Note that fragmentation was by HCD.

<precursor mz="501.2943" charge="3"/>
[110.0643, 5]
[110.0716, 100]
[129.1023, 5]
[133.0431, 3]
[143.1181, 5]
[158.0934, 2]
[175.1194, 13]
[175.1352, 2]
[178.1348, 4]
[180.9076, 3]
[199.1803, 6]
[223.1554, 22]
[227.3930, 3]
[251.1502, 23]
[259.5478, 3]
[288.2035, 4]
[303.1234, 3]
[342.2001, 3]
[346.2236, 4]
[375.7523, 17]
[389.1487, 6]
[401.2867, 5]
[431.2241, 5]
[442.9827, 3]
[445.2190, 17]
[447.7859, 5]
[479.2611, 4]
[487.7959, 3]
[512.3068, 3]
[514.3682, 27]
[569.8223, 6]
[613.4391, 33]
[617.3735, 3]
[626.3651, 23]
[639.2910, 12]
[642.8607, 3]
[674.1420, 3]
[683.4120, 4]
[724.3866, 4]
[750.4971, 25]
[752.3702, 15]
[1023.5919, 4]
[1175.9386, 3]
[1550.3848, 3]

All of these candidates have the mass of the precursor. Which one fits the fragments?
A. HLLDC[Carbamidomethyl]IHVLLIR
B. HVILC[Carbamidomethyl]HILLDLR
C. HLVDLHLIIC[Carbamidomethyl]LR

A (HLLDC[Carbamidomethyl]IHVLLIR).

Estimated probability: 99%
Peaks accounted for: 110.0716 (immonium H) | 133.0431 (immonium C(cam)) | 158.0934 (y1-NH3+) | 175.1194 (y1+) | 223.1554 (a2+) | 251.1502 (b2+) | 288.2035 (y2+) | 342.2001 (internal-LLD) | 346.2236 (b3-H2O+) | 375.7523 (y6++) | 389.1487 (internal-LDC[Carbamidomethyl]) | 401.2867 (y3+) | 445.2190 (b7++) | 479.2611 (b4+) | 512.3068 (y8++) | 514.3682 (y4+) | 569.8223 (y9++) | 613.4391 (y5+) | 626.3651 (y10++) | 639.2910 (b5+) | 750.4971 (y6+) | 752.3702 (b6+)